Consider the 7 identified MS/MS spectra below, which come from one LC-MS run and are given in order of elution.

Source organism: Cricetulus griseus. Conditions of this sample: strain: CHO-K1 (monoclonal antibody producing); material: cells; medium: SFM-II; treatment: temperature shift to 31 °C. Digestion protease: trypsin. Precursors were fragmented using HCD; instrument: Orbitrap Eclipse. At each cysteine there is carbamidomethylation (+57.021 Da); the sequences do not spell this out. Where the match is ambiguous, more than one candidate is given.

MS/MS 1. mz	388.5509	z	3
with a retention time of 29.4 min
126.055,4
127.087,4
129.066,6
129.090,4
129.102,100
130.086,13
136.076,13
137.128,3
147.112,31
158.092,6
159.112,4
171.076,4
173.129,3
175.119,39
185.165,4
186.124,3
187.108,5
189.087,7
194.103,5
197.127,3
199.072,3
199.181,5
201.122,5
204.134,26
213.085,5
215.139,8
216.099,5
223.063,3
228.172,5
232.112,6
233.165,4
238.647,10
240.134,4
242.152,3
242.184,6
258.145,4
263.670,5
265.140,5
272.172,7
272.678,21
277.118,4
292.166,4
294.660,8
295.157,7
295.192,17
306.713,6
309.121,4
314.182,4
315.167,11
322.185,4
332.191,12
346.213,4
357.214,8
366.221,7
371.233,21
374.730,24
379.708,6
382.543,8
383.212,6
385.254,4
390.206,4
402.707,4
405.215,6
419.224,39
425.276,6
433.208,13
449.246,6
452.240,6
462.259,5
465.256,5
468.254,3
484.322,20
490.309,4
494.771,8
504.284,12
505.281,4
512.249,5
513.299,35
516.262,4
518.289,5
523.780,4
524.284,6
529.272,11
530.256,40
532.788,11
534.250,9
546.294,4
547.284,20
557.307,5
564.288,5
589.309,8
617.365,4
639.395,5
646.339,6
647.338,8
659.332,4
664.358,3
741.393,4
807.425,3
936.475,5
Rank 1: VKEFLQSQGK
Match probability: 99%
Alternative assignments: -
Chemical formula: C52H86N14O16; Precursor error: -3.2 ppm; Measured neutral mass: 1162.631 Da; Residues whose order the peaks leave open: none
Fragment ions: y1-H2O+ = 129.102, y5-NH3+ = 530.256, y4+ = 419.224, y1+ = 147.112, y2+ = 204.134, y5+ = 547.284, y1-NH3+ = 130.086, b4+ = 504.284, y3+ = 332.191, y9++ = 532.788, y3-NH3+ = 315.167, y5-H2O+ = 529.272, b3+ = 357.214, prec-H2O+++ = 382.543, y9-NH3++ = 524.284, int. KEF = 405.215, y5-H2O++ = 265.140, b2+ = 228.172, y2-NH3+ = 187.108, y8+ = 936.475, y3-H2O+ = 314.182, y9-H2O++ = 523.780, b5+ = 617.365, y7+ = 807.425, y2-H2O+ = 186.124

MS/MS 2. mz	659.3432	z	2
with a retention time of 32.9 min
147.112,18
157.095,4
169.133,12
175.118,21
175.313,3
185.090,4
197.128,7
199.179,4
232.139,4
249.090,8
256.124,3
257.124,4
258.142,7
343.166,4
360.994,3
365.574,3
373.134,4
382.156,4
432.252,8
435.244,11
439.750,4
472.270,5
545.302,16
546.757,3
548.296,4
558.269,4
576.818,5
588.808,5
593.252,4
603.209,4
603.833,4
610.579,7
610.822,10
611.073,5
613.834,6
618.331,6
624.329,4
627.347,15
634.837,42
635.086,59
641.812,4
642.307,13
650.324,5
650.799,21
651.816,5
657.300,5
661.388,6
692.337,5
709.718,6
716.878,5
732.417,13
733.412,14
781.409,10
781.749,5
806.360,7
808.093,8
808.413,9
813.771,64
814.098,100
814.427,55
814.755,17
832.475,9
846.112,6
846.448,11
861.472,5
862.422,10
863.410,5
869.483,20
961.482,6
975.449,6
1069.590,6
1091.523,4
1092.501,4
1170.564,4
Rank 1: M[Oxidation]TTVHAITATQK
Match probability: 90%
Alternative assignments: -
Chemical formula: C55H96N16O19S; Precursor error: -3.0 ppm; Measured neutral mass: 1316.672 Da; Residues whose order the peaks leave open: M1-T2, T3-V4, T8-Q11
Fragment ions: y8+ = 869.483, y1+ = 147.112, prec-CH4SO++ = 627.347, y7+ = 732.417, y8++ = 435.244, b2+ = 249.090, y2-NH3+ = 258.142, y10+ = 1069.590, y6+ = 661.388, b6+ = 657.300, y11-H2O++ = 576.818, y5+ = 548.296, b2-CH4SO+ = 185.090

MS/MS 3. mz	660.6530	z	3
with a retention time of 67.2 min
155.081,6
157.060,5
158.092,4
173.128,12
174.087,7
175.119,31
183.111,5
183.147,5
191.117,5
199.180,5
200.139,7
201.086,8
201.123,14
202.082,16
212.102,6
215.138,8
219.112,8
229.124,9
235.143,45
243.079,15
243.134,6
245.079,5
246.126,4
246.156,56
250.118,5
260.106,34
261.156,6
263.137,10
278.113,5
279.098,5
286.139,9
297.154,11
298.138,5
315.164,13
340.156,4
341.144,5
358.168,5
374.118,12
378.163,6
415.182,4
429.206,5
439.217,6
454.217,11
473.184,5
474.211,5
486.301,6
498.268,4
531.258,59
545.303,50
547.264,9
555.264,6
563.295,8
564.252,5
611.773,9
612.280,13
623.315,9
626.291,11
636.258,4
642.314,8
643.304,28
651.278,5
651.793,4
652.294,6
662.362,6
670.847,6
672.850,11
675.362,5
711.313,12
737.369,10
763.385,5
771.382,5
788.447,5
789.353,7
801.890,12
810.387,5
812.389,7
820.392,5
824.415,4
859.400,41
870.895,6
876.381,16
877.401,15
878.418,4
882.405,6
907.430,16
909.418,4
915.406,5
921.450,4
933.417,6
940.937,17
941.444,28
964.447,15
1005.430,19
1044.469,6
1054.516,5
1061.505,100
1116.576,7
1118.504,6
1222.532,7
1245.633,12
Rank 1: VYDEEVEEQALKAEAEK
Match probability: 99%
Alternative assignments: -
Chemical formula: C85H134N20O34; Precursor error: +0.0 ppm; Protein: WASH complex subunit 2 (Washc2, Q91Y25); Taxon: Cricetulus griseus; Measured neutral mass: 1978.937 Da; Residues whose order the peaks leave open: E8-A10, A13-K17
Fragment ions: a2+ = 235.143, y15++ = 859.400, y16++ iso1 = 941.444, y16++ = 940.937, y11+ = 1245.633, y14++ = 801.890, y12++ = 672.850, b2+ = 263.137, y13++ = 737.369, y11++ = 623.315, y5+ = 547.264, y10+ = 1116.576, b3+ = 378.163, y6+ = 675.362, y7+ = 788.447

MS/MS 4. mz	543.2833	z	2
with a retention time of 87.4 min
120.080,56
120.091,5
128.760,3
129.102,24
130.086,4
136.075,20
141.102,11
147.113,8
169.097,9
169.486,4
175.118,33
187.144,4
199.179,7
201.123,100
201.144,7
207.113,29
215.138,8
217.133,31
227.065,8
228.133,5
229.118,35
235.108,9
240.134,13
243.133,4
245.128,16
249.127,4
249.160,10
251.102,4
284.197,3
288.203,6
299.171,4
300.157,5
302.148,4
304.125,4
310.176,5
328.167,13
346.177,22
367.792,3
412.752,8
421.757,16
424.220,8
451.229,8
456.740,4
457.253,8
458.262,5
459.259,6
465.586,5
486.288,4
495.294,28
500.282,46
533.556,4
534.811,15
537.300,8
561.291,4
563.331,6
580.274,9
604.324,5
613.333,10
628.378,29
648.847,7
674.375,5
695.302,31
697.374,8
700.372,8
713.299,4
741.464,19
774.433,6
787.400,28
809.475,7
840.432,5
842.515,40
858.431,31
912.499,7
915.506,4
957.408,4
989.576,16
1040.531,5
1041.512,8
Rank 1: NIASDFKYK
Match probability: 98%
Alternative assignments: -
Chemical formula: C50H76N12O15; Precursor error: -3.0 ppm; Measured neutral mass: 1084.552 Da; Residues whose order the peaks leave open: N1-I2, D5-K7
Fragment ions: imm F = 120.080, y7+ = 858.431, y6+ = 787.400, y1-H2O+ = 129.102, imm Y = 136.075, y1+ = 147.113, y5+ = 700.372, y2+ = 310.176, b2+ = 228.133, y7-H2O+ = 840.432, b3+ = 299.171, y1-NH3+ = 130.086

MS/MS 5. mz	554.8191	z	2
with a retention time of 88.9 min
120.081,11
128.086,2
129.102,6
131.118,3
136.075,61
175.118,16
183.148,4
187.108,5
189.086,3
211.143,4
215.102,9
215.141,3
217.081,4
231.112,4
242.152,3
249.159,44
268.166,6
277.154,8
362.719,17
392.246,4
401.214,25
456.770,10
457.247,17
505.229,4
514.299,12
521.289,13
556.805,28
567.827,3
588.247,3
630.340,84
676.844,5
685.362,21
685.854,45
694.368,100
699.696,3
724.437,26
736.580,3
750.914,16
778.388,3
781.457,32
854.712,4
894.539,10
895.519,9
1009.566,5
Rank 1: VDLGPLLPER
Match probability: 99%
Alternative assignments: -
Chemical formula: C50H85N13O15; Precursor error: -4.7 ppm; Measured neutral mass: 1107.624 Da; Residues whose order the peaks leave open: P5-L6, P8-E9
Fragment ions: y7+ = 781.457, y6+ = 724.437, y3+ = 401.214, y6++ = 362.719, y1+ = 175.118, y4+ = 514.299, y8+ = 894.539, b2+ = 215.102, int. LGP = 268.166, y9+ = 1009.566, a2+ = 187.108

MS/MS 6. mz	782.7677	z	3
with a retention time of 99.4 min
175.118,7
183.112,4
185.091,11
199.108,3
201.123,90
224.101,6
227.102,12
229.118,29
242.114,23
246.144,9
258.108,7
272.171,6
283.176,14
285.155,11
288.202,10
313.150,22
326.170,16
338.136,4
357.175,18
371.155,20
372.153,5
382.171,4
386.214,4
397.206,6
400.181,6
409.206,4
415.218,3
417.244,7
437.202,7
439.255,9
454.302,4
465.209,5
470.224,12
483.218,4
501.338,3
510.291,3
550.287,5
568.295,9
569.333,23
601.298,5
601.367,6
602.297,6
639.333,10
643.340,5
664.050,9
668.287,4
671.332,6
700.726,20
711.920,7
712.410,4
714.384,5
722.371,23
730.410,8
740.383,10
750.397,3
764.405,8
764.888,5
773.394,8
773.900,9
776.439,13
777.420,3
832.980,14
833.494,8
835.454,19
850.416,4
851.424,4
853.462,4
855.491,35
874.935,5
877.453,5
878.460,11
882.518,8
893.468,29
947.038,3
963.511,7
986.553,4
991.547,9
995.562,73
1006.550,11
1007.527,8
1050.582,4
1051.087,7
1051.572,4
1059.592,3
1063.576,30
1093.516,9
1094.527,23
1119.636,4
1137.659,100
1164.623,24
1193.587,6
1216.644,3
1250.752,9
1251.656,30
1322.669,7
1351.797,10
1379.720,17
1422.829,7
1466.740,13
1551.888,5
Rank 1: DIQPEVLEATIPGKPGAELQLK
Match probability: 99%
Alternative assignments: -
Chemical formula: C105H176N26O34; Precursor error: -1.3 ppm; Measured neutral mass: 2345.281 Da; Residues whose order the peaks leave open: D1-I2, P12-K14, P15-E18, L19-K22
Fragment ions: y11+ = 1137.659, a2+ = 201.123, y19++ = 995.562, y8+ = 855.491, b2+ = 229.118, y11++ = 569.333, b3+ = 357.175, int. PEV = 326.170, y16++ = 832.980, int. PGK = 283.176, y15++ = 776.439, y13+ = 1351.797, int. PEVLEA = 639.333, int. PEVLE = 568.295, y12+ = 1250.752, int. PEVL = 439.255, y17++ = 882.518, y14++ = 711.920, y14+ = 1422.829, y20-NH3++ = 1051.087, int. GAE = 258.108, b4-NH3+ = 437.202, y15+ = 1551.888, y11-H2O+ = 1119.636, y19-H2O++ = 986.553, y20-H2O++ = 1050.582, y20++ = 1059.592, b7-H2O+ = 777.420, y4+ = 501.338, y18++ = 947.038, int. LEAT = 415.218

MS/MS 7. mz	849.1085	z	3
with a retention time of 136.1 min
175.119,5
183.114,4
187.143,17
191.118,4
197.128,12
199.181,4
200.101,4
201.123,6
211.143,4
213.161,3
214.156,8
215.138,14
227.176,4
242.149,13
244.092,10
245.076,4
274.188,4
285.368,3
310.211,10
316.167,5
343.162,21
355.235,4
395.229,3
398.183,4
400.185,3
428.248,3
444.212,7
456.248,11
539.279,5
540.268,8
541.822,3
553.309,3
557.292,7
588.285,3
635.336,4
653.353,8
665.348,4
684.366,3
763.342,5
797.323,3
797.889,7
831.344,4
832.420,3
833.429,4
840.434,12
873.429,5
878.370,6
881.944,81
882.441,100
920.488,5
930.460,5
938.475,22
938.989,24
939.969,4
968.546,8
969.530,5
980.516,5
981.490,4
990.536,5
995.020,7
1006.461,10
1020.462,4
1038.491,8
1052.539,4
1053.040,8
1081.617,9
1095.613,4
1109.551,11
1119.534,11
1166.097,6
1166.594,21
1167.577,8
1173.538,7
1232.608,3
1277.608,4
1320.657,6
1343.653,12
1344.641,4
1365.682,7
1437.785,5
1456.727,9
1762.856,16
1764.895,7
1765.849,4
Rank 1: ITLNDLIPAFQSLLKDCEAEVR
Match probability: 99%
Alternative assignments: -
Chemical formula: C112H185N29O36S; Precursor error: -8.7 ppm; Protein: Serine/threonine-protein phosphatase 2A 65 kDa regulatory subunit A beta isoform isoform X3 (Ppp2r1b, A0A9J7FV46); Taxon: Cricetulus griseus; Measured neutral mass: 2544.304 Da; Residues whose order the peaks leave open: I1-T2, F10-S12, C17-E20
Fragment ions: y15++ iso1 = 882.441, y15++ = 881.944, y16++ = 938.475, int. LND = 343.162, a2+ = 187.143, y15+ = 1762.856, b2+ = 215.138, b2-H2O+ = 197.128, y19++ = 1109.551, y4-H2O+ = 456.248, y9+ = 1119.534, b3-H2O+ = 310.211, y8+ = 1006.461, b6-NH3+ = 653.353, b5-NH3+ = 540.268, y18++ iso1 = 1053.040, y13++ = 797.889, b5+ = 557.292, y17++ = 995.020, y20++ = 1166.097, y7+ = 878.370, int. PAF = 316.167, b5-H2O+ = 539.279, y15-NH3++ = 873.429, y1+ = 175.119, y6+ = 763.342, y2+ = 274.188, y14++ = 833.429, y18++ = 1052.539, y10+ = 1232.608